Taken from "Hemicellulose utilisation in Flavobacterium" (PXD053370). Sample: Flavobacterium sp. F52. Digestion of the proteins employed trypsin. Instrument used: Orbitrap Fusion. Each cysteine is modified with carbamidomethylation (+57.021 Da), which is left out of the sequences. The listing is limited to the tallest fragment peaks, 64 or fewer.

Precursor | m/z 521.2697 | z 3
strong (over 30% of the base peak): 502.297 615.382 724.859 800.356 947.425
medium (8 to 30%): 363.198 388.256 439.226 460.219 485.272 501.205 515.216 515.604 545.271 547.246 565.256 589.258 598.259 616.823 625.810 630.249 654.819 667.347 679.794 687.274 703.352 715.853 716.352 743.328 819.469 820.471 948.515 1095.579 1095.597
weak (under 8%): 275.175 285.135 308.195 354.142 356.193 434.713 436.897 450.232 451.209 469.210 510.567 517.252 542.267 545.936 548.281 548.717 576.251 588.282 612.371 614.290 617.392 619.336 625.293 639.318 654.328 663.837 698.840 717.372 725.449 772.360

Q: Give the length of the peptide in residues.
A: Peptide length = 14 residues.

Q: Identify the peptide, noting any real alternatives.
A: LDTHFEGFINLGAK, probability 99%

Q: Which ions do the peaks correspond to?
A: 275.175 y3, 388.256 y4, 502.297 y5, 615.382 y6, 308.195 y6 2+, 819.469 y8, 948.515 y9, 1095.579 y10, 616.823 y11 2+, 667.347 y12 2+, 724.859 y13 2+, 614.290 b5, 743.328 b6, 800.356 b7, 947.425 b8, 485.272 y5-NH3, 715.853 y13-H2O 2+, 716.352 y13-NH3 2+, 772.360 a7, 285.135 internal HF, 354.142 internal DTH, 356.193 internal NLGA, 501.205 internal DTHF

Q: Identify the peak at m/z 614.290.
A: The signal at m/z 614.290 is annotated b5: the first 5 residues (LDTHF), charge 1+.

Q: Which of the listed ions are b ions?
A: b5, b6, b7 and b8.

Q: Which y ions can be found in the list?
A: y3, y4, y5, y6, y8, y9, y10, y11, y12 and y13.

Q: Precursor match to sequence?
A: Referenced to the computed m/z of 521.2718, the error is -4.1 ppm.